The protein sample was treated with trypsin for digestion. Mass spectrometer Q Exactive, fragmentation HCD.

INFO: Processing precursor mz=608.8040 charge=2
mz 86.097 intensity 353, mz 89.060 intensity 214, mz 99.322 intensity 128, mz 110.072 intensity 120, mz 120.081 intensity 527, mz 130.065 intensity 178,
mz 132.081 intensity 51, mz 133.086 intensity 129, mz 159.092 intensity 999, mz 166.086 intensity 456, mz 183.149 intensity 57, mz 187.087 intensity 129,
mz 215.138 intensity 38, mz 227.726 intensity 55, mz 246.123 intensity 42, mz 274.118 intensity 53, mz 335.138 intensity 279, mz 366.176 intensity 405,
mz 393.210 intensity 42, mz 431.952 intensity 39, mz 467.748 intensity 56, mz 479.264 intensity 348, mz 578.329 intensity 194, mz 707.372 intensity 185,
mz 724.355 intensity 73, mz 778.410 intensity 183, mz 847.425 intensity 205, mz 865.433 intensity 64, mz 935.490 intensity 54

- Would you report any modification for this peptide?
  No, nothing to report.

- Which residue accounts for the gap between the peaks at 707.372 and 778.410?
  The gap equals 71.038 and corresponds to alanine (A), which has a residue mass of 71.037.

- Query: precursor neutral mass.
  M = (m/z − 1.00728) × 2 = 1215.593 Da.

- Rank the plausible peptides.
  DLHLVEASWF, high

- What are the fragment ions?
  86.097 immonium L/I
110.072 immonium H
120.081 immonium F
159.092 immonium W
166.086 y1
246.123 SW-CO internal
274.118 SW internal
366.176 b3
479.264 b4
578.329 b5
707.372 b6
778.410 b7
847.425 b8-H2O
865.433 b8

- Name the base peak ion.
  m/z: 159.092 | Ion: immonium W | Description: the immonium ion of tryptophan

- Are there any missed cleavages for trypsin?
  No.

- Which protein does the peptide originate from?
  N-terminal acetyltransferase A complex subunit NAT1 (NAT1, P12945), residues 490 to 499.